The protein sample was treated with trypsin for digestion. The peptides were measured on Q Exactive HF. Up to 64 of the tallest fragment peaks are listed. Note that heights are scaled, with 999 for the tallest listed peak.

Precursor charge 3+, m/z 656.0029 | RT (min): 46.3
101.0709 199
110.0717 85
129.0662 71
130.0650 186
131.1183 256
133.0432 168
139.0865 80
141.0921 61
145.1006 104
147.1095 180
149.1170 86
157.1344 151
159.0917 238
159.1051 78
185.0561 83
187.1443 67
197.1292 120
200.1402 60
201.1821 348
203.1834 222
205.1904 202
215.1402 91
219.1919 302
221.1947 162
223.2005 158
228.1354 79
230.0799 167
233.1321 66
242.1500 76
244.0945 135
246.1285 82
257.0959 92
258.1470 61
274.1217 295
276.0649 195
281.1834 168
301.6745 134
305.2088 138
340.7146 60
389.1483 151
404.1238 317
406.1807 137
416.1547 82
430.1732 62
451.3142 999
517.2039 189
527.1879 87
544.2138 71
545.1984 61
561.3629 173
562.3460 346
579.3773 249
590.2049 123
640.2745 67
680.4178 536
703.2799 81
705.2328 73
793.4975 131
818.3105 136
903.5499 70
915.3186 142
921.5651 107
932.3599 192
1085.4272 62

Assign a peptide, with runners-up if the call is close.
IC(+57.02)DQWDNLGALTQK(+304.21), firm

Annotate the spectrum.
{"Imm-Q": 101.0709, "int(GA)": 129.0662, "Imm-C(cam)": 133.0432, "Imm-W": 159.0917, "int(LT-CO)": 187.1443, "int(LT-H2O)": 197.1292, "int(NL-CO)": 200.1402, "int(LT)": 215.1402, "int(NL)": 228.1354, "int(LGA)": 242.1500, "a2+": 246.1285, "b2+": 274.1217, "int(C(+57.02)D)": 276.0649, "cleaved tag": 305.2088, "y3++": 340.7146, "b3+": 389.1483, "int(C(+57.02)DQ)": 404.1238, "int(WDN)": 416.1547, "int(DQW)": 430.1732, "y1+": 451.3142, "b4+": 517.2039, "int(QWDN)": 544.2138, "int(DQWD)": 545.1984, "y2-H2O+": 561.3629, "y2-NH3+": 562.3460, "y2+": 579.3773, "int(C(+57.02)DQW)": 590.2049, "y3+": 680.4178, "b5+": 703.2799, "y4+": 793.4975, "b6+": 818.3105, "y6-H2O+": 903.5499, "b7-NH3+": 915.3186, "y6+": 921.5651, "b7+": 932.3599, "b9-NH3+": 1085.4272}